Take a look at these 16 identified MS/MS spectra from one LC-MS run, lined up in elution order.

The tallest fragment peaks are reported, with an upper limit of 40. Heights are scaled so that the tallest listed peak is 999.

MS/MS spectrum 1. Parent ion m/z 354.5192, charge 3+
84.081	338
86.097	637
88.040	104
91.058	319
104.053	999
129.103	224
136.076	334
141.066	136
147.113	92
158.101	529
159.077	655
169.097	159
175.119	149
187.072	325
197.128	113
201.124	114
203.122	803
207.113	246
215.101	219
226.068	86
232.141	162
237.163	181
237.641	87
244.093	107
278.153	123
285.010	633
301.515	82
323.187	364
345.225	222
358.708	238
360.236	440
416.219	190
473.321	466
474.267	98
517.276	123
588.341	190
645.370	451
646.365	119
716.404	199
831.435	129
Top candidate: MVDAGDIGRK (99%)
Share of listed intensity explained: 66%
Protein's organism: Streptomyces peucetius
Order not shown by the fragments: M1-V2, G8-R9
Assigned peaks:
m/z 84.081: K-NH3 immonium
m/z 86.097: L/I immonium
m/z 88.040: D immonium
m/z 104.053: M immonium
m/z 129.103: y1-H2O
m/z 147.113: y1
m/z 159.077: DA-CO internal
m/z 187.072: DA internal
m/z 203.122: a2
m/z 215.101: VD internal
m/z 237.163: y4(2+)
m/z 244.093: DAG internal
m/z 323.187: y6(2+)
m/z 358.708: y7(2+)
m/z 360.236: y3
m/z 416.219: y8(2+)
m/z 473.321: y4
m/z 588.341: y5
m/z 645.370: y6
m/z 716.404: y7
m/z 831.435: y8

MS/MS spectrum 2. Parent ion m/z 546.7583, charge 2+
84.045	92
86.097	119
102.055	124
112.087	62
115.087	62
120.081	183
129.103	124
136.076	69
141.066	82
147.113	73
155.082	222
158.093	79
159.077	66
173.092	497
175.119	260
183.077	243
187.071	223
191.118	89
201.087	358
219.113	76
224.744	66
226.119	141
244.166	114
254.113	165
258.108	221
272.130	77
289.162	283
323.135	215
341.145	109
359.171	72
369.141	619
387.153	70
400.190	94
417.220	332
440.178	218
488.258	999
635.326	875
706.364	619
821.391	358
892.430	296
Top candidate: EAADAFAQGGR (99%)
Share of listed intensity explained: 83%
Protein's organism: Streptomyces peucetius
Order not shown by the fragments: E1-A2
Assigned peaks:
m/z 84.045: E-H2O immonium
m/z 102.055: a1
m/z 112.087: R-NH3 immonium
m/z 120.081: F immonium
m/z 158.093: y1-NH3
m/z 159.077: AD-CO internal
m/z 173.092: a2
m/z 175.119: y1
m/z 183.077: b2-H2O
m/z 187.071: AD internal
m/z 191.118: AF-CO internal
m/z 201.087: b2
m/z 219.113: AF internal
m/z 254.113: b3-H2O
m/z 258.108: AAD internal
m/z 289.162: y3
m/z 369.141: b4-H2O
m/z 387.153: b4
m/z 400.190: y4-NH3
m/z 417.220: y4
m/z 440.178: b5-H2O
m/z 488.258: y5
m/z 635.326: y6
m/z 706.364: y7
m/z 821.391: y8
m/z 892.430: y9

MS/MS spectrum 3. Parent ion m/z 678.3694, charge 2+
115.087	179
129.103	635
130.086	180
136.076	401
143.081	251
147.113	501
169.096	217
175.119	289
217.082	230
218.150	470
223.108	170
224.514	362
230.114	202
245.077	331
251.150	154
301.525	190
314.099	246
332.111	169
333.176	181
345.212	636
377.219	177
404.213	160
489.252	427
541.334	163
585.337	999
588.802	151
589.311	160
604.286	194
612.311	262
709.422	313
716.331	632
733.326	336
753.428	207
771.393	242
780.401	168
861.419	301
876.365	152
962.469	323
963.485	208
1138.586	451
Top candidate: RVLTDPAQAADAK (99%)
Share of listed intensity explained: 35%
Order not shown by the fragments: R1-D5, P6-A7, Q8-A9
Assigned peaks:
m/z 129.103: y1-H2O
m/z 130.086: y1-NH3
m/z 147.113: y1
m/z 218.150: y2
m/z 333.176: y3
m/z 377.219: b7(2+)
m/z 404.213: y4
m/z 585.337: b5
m/z 753.428: b7
m/z 771.393: y8
m/z 1138.586: b11
Likely co-fragmented peptide: AASYTKEDWQR, 2+, precursor 677.82. Ions: b2 143.081, y1 175.119, b3 230.114, y4 604.286, y5 733.326, y6 861.419, y7 962.469

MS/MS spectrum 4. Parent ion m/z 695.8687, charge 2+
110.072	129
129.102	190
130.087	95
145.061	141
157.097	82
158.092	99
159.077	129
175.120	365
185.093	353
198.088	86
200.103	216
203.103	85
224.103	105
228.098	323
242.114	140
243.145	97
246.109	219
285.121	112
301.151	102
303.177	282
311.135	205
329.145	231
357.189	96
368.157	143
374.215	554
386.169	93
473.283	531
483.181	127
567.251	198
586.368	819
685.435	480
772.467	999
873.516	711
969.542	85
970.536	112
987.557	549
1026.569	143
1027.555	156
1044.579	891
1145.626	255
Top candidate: SGTTGNTSVIVAGAR (99%)
Share of listed intensity explained: 83%
Protein's organism: Streptomyces peucetius
Order not shown by the fragments: S1-G2, G13-A14
Assigned peaks:
m/z 145.061: b2
m/z 158.092: y1-NH3
m/z 159.077: GT internal
m/z 175.120: y1
m/z 185.093: TT-H2O internal
m/z 200.103: AGA internal
m/z 203.103: TT internal
m/z 228.098: b3-H2O
m/z 246.109: b3
m/z 303.177: y3
m/z 329.145: b4-H2O
m/z 357.189: y4-NH3
m/z 374.215: y4
m/z 386.169: b5-H2O
m/z 473.283: y5
m/z 586.368: y6
m/z 685.435: y7
m/z 772.467: y8
m/z 873.516: y9
m/z 969.542: y10-H2O
m/z 970.536: y10-NH3
m/z 987.557: y10
m/z 1026.569: y11-H2O
m/z 1027.555: y11-NH3
m/z 1044.579: y11
m/z 1145.626: y12

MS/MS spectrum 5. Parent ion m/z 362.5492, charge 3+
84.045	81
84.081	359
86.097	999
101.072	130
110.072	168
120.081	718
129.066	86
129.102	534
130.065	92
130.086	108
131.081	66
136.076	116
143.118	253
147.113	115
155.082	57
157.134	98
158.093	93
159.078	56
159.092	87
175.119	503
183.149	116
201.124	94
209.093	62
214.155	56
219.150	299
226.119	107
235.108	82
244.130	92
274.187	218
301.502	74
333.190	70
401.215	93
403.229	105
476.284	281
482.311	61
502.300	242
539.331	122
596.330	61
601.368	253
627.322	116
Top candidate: AGLDKVVEVR (99%)
Share of listed intensity explained: 43%
Order not shown by the fragments: A1-G2, L3-K5
Assigned peaks:
m/z 84.045: E-H2O immonium
m/z 84.081: K-NH3 immonium
m/z 86.097: L/I immonium
m/z 101.072: a2
m/z 129.066: b2
m/z 158.093: y1-NH3
m/z 175.119: y1
m/z 214.155: a3
m/z 274.187: y2
m/z 403.229: y3
m/z 502.300: y4
m/z 601.368: y5

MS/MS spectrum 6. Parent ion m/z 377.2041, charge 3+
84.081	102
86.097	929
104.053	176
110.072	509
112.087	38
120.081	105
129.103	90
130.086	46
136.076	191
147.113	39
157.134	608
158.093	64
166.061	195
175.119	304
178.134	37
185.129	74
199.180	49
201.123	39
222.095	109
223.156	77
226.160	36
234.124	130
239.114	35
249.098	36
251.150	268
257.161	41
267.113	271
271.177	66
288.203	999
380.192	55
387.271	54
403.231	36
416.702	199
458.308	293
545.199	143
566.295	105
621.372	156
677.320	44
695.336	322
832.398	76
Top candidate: AIIHEYDLR (99%)
Share of listed intensity explained: 71%
Protein's organism: Streptomyces peucetius
Order not shown by the fragments: A1-I2
Assigned peaks:
m/z 86.097: L/I immonium
m/z 110.072: H immonium
m/z 112.087: R-NH3 immonium
m/z 136.076: Y immonium
m/z 157.134: a2
m/z 158.093: y1-NH3
m/z 175.119: y1
m/z 185.129: b2
m/z 223.156: IH-CO internal
m/z 251.150: IH internal
m/z 271.177: y2-NH3
m/z 288.203: y2
m/z 380.192: IHE internal
m/z 403.231: y3
m/z 416.702: y6(2+)
m/z 545.199: HEYD internal
m/z 566.295: y4
m/z 677.320: y5-H2O
m/z 695.336: y5
m/z 832.398: y6

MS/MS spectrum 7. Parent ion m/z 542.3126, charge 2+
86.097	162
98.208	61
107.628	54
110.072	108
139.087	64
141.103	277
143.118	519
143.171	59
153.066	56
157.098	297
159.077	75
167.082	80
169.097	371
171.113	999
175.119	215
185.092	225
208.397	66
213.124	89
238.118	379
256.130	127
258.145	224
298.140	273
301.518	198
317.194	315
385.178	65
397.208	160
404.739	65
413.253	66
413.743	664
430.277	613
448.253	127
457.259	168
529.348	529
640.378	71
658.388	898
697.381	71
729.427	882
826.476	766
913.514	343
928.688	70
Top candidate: VASPAEVIAAR (99%)
Share of listed intensity explained: 91%
Order not shown by the fragments: V1-A2
Assigned peaks:
m/z 86.097: L/I immonium
m/z 141.103: PA-CO internal
m/z 143.118: a2
m/z 157.098: SP-CO internal
m/z 159.077: AS internal
m/z 167.082: SP-H2O internal
m/z 169.097: PA internal
m/z 171.113: b2
m/z 175.119: y1
m/z 185.092: SP internal
m/z 238.118: ASP-H2O internal
m/z 256.130: ASP internal
m/z 258.145: b3
m/z 298.140: PAE internal
m/z 317.194: y3
m/z 397.208: PAEV internal
m/z 404.739: y8-H2O(2+)
m/z 413.253: y4-NH3
m/z 413.743: y8(2+)
m/z 430.277: y4
m/z 448.253: y9-H2O(2+)
m/z 457.259: y9(2+)
m/z 529.348: y5
m/z 640.378: y6-H2O
m/z 658.388: y6
m/z 729.427: y7
m/z 826.476: y8
m/z 913.514: y9

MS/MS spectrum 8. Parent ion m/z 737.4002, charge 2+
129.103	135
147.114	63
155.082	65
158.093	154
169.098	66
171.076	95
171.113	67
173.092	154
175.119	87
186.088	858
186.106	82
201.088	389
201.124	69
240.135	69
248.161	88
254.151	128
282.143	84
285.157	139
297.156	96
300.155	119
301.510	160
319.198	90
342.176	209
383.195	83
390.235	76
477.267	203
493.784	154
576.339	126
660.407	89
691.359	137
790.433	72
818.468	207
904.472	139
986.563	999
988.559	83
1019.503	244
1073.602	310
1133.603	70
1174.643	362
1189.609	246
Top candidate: EAVTSPAGTTISAIR (99%)
Share of listed intensity explained: 48%
Protein's organism: Streptomyces peucetius
Order not shown by the fragments: E1-A2, P6-A7, G8-T9, T10-I14
Assigned peaks:
m/z 158.093: y1-NH3
m/z 169.098: PA internal
m/z 171.113: AV internal
m/z 173.092: a2
m/z 175.119: y1
m/z 201.088: b2
m/z 201.124: VT internal
m/z 282.143: b3-H2O
m/z 300.155: b3
m/z 383.195: b4-H2O
m/z 493.784: y10(2+)
m/z 660.407: y6
m/z 818.468: y8
m/z 986.563: y10
m/z 1073.602: y11
m/z 1174.643: y12

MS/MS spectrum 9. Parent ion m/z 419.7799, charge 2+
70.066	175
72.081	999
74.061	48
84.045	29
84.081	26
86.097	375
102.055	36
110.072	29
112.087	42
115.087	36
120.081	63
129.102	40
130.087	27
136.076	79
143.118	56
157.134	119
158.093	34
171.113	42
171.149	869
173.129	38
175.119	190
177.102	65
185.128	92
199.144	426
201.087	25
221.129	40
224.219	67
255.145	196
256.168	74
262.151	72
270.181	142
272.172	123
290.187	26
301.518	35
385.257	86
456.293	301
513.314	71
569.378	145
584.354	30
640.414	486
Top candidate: VVALALPR (99%)
Share of listed intensity explained: 84%
Protein's organism: Streptomyces peucetius
Order not shown by the fragments: none
Assigned peaks:
m/z 70.066: P immonium
m/z 72.081: V immonium
m/z 86.097: L/I immonium
m/z 112.087: R-NH3 immonium
m/z 143.118: VA-CO internal
m/z 157.134: AL-CO internal
m/z 158.093: y1-NH3
m/z 171.113: VA internal
m/z 171.149: a2
m/z 175.119: y1
m/z 185.128: AL internal
m/z 199.144: b2
m/z 255.145: y2-NH3
m/z 270.181: b3
m/z 272.172: y2
m/z 385.257: y3
m/z 456.293: y4
m/z 569.378: y5
m/z 640.414: y6

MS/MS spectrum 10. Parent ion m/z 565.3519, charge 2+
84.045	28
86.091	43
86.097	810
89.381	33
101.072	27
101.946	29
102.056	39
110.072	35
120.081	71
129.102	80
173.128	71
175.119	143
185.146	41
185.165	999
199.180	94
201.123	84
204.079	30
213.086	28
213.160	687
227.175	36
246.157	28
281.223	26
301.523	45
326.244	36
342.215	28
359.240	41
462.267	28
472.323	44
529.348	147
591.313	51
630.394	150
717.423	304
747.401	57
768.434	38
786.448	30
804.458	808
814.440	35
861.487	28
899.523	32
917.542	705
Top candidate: VLLSSTGLLAR (99%)
Share of listed intensity explained: 87%
Protein's organism: Streptomyces peucetius
Order not shown by the fragments: V1-L2
Assigned peaks:
m/z 86.097: L/I immonium
m/z 173.128: LS-CO internal
m/z 175.119: y1
m/z 185.165: a2
m/z 199.180: LL-CO internal
m/z 201.123: LS internal
m/z 213.160: b2
m/z 227.175: LL internal
m/z 246.157: y2
m/z 326.244: b3
m/z 342.215: y3-NH3
m/z 359.240: y3
m/z 472.323: y4
m/z 529.348: y5
m/z 630.394: y6
m/z 717.423: y7
m/z 786.448: y8-H2O
m/z 804.458: y8
m/z 899.523: y9-H2O
m/z 917.542: y9

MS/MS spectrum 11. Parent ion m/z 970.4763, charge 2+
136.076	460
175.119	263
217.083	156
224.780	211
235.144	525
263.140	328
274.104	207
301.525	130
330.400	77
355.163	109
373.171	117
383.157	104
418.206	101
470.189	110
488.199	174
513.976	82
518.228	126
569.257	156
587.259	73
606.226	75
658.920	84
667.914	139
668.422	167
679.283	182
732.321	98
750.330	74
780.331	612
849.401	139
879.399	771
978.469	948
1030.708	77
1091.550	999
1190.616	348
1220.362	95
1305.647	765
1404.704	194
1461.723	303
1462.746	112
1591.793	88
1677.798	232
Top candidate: YVSEGVDVLVVTC(+57.02)TGGER (99%)
Share of listed intensity explained: 79%
Protein's organism: Streptomyces peucetius
Order not shown by the fragments: Y1-V2, S3-E4, C13-T14, G15-E17
Assigned peaks:
m/z 136.076: Y immonium
m/z 175.119: y1
m/z 217.083: SE internal
m/z 235.144: a2
m/z 263.140: b2
m/z 274.104: SEG internal
m/z 373.171: VSEG internal
m/z 418.206: y4
m/z 518.228: b5-H2O
m/z 679.283: y6
m/z 732.321: b7-H2O
m/z 750.330: b7
m/z 780.331: y7
m/z 849.401: b8
m/z 879.399: y8
m/z 978.469: y9
m/z 1091.550: y10
m/z 1190.616: y11
m/z 1305.647: y12
m/z 1404.704: y13
m/z 1461.723: y14
m/z 1677.798: y16

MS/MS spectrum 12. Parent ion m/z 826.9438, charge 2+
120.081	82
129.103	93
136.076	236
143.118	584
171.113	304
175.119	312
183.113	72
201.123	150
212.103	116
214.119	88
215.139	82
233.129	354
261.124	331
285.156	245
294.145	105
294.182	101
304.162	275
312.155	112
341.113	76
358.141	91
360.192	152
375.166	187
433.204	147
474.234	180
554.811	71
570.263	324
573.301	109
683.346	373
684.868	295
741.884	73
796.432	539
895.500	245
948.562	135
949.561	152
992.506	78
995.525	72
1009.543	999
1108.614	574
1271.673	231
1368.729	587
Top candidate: GINPYVNVILHEER (99%)
Share of listed intensity explained: 85%
Protein's organism: Streptomyces peucetius
Order not shown by the fragments: G1-I2
Assigned peaks:
m/z 136.076: Y immonium
m/z 143.118: a2
m/z 171.113: b2
m/z 175.119: y1
m/z 212.103: NP internal
m/z 214.119: VN internal
m/z 233.129: PY-CO internal
m/z 261.124: PY internal
m/z 285.156: b3
m/z 304.162: y2
m/z 360.192: PYV internal
m/z 375.166: NPY internal
m/z 433.204: y3
m/z 474.234: NPYV internal
m/z 554.811: y9(2+)
m/z 570.263: y4
m/z 573.301: PYVNV internal
m/z 683.346: y5
m/z 684.868: y11(2+)
m/z 741.884: y12(2+)
m/z 796.432: y6
m/z 895.500: y7
m/z 1009.543: y8
m/z 1108.614: y9
m/z 1271.673: y10
m/z 1368.729: y11

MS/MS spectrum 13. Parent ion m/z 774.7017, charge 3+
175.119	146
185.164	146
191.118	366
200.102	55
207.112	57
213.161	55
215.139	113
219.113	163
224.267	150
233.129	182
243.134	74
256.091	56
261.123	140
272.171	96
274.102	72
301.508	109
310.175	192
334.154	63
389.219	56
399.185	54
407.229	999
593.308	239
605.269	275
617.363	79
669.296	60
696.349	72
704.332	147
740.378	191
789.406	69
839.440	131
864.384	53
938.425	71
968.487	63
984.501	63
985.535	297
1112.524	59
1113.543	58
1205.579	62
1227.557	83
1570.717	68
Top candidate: FAQGPNHTLEDGSEVFWPYK (98%)
Share of listed intensity explained: 62%
Order not shown by the fragments: F1-A2, Q3-H7, T8-E10, G12-S13, Y19-K20
Assigned peaks:
m/z 191.118: a2
m/z 200.102: AQ internal
m/z 215.139: TL internal
m/z 219.113: b2
m/z 233.129: PY-CO internal
m/z 243.134: LE internal
m/z 256.091: GSE-H2O internal
m/z 261.123: PY internal
m/z 274.102: GSE internal
m/z 310.175: y2
m/z 334.154: FW internal
m/z 389.219: y3-H2O
m/z 407.229: y3
m/z 593.308: y4
m/z 669.296: b13-NH3(2+)
m/z 740.378: y5
m/z 839.440: y6
m/z 968.487: y7
m/z 1112.524: y9
m/z 1227.557: y10
m/z 1570.717: y13

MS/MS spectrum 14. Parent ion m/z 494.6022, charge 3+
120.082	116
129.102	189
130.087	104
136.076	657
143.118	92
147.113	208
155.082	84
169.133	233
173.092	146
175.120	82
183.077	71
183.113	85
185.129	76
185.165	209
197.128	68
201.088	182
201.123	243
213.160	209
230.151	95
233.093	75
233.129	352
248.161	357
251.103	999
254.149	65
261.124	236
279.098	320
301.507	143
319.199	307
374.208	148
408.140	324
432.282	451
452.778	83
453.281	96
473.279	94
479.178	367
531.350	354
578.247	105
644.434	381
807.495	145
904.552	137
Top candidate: DYEAVPYLVLATK (99%)
Share of listed intensity explained: 89%
Protein's organism: Streptomyces peucetius
Order not shown by the fragments: D1-Y2
Assigned peaks:
m/z 129.102: y1-H2O
m/z 130.087: y1-NH3
m/z 136.076: Y immonium
m/z 147.113: y1
m/z 155.082: AT-H2O internal
m/z 169.133: VP-CO internal
m/z 173.092: AT internal
m/z 183.077: EA-H2O internal
m/z 185.129: LA internal
m/z 185.165: LV-CO internal
m/z 197.128: VP internal
m/z 201.088: EA internal
m/z 213.160: LV internal
m/z 230.151: y2-H2O
m/z 233.129: PY-CO internal
m/z 248.161: y2
m/z 251.103: a2
m/z 261.124: PY internal
m/z 279.098: b2
m/z 319.199: y3
m/z 374.208: PYL internal
m/z 408.140: b3
m/z 432.282: y4
m/z 452.778: y8(2+)
m/z 473.279: VPYL internal
m/z 479.178: b4
m/z 531.350: y5
m/z 578.247: b5
m/z 644.434: y6
m/z 807.495: y7
m/z 904.552: y8

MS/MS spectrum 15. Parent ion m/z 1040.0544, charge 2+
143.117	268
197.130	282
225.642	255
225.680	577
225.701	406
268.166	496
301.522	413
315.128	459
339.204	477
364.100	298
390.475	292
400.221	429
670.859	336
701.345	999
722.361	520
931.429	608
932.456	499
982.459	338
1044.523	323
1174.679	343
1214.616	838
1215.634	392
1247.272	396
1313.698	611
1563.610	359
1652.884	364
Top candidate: AGADLPVAAVGLITEPEQAEK (90%)
Share of listed intensity explained: 42%
Order not shown by the fragments: A1-D4, L5-A9, G11-L12, T14-E15, P16-K21
Assigned peaks:
m/z 268.166: PVA internal
m/z 315.128: b4
m/z 339.204: PVAA internal
m/z 701.345: y6
m/z 931.429: y8
m/z 1044.523: y9
m/z 1214.616: y11
m/z 1313.698: y12

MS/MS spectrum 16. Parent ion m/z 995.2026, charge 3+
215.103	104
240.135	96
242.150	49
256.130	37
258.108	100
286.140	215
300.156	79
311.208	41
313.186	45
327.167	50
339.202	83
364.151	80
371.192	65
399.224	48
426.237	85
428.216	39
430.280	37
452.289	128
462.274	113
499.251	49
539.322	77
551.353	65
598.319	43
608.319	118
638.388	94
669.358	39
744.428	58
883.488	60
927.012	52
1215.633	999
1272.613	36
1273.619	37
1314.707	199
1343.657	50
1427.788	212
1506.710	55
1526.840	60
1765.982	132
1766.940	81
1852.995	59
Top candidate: VDALQAAYEAVSPAAVLVPSSAEGKEIAAR (90%)
Share of listed intensity explained: 82%
Protein's organism: Streptomyces peucetius
Order not shown by the fragments: V1-D2, Q5-A6, Y8-V11, P13-A15, P19-E23, G24-E26, I27-R30
Assigned peaks:
m/z 215.103: b2
m/z 240.135: PAA internal
m/z 242.150: LQ internal
m/z 256.130: SPA internal
m/z 258.108: AEG internal
m/z 286.140: b3
m/z 300.156: DAL internal
m/z 313.186: ALQ internal
m/z 327.167: SPAA internal
m/z 339.202: PAAV internal
m/z 364.151: AYE internal
m/z 371.192: VPSS internal
m/z 399.224: b4
m/z 428.216: DALQ internal
m/z 430.280: y4
m/z 452.289: PAAVL internal
m/z 551.353: PAAVLV internal
m/z 598.319: b6
m/z 608.319: y12(2+)
m/z 669.358: b7
m/z 744.428: y7
m/z 883.488: y18(2+)
m/z 927.012: y19(2+)
m/z 1215.633: y12
m/z 1314.707: y13
m/z 1427.788: y14
m/z 1526.840: y15
m/z 1765.982: y18
m/z 1852.995: y19

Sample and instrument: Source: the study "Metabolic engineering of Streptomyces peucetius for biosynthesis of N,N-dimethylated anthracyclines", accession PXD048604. The sample was obtained from Streptomyces peucetius subsp. caesius. The digest was prepared with trypsin. These are HCD spectra acquired on Q Exactive HF.